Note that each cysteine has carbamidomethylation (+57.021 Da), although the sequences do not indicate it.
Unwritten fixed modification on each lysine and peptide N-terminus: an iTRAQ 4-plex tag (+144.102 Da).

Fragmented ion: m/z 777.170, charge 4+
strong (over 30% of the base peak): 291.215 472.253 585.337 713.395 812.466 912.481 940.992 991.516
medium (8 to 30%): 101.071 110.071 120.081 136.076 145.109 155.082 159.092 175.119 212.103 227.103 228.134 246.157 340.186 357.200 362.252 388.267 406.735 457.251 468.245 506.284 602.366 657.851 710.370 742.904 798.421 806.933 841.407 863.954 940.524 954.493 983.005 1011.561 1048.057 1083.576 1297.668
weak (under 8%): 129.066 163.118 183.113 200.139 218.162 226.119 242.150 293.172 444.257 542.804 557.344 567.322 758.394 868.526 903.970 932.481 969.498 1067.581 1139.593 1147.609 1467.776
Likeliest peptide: TPEIQVQALTGPNQGITEILMNRPNAR - 99%
PTMs: only the fixed ones; Elemental formula: C130[13C]3H225N40[15N]O42S; Calculated mass: 3104.6523 Da; From protein: Enoyl-CoA hydratase domain-containing protein 2, mitochondrial (Echdc2, Q3TLP5); Protein positions: 31-57; Measured neutral mass: 3104.651 Da; Order not shown by the fragments: P2-E3, G15-I16, T17-E18, I19-R23, P24-A26
Assigned peaks: 101.071 = imm(Q), 145.109 = tag ion, 155.082 = internal GP, 175.119 = y1, 200.139 = internal QV-CO, 212.103 = internal PN, 218.162 = a1, 227.103 = internal PE, 228.134 = internal QV, 242.150 = internal IQ, 246.157 = b1, 340.186 = internal PEI, 444.257 = a3, 457.251 = y4, 468.245 = internal PEIQ, 472.253 = b3, 542.804 = y9 2+, 557.344 = a4, 567.322 = b4-H2O, 585.337 = b4, 657.851 = y11 2+, 710.370 = y6-NH3, 713.395 = b5, 742.904 = y13 2+, 798.421 = y22 3+, 806.933 = y14 2+, 812.466 = b6, 841.407 = y7-NH3, 863.954 = y15 2+, 903.970 = y16-NH3 2+, 912.481 = y16 2+, 932.481 = y17-NH3 2+, 940.524 = b7, 940.992 = y17 2+, 954.493 = y8-NH3, 983.005 = y18-NH3 2+, 991.516 = y18 2+, 1011.561 = b8, 1048.057 = y19 2+, 1067.581 = y9-NH3, 1083.576 = y20 2+, 1147.609 = y21 2+, 1297.668 = y11-NH3, 1467.776 = y13-NH3

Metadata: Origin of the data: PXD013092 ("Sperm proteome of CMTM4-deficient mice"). Sample organism: Mus musculus. The sample was digested using trypsin. Recorded on Q Exactive.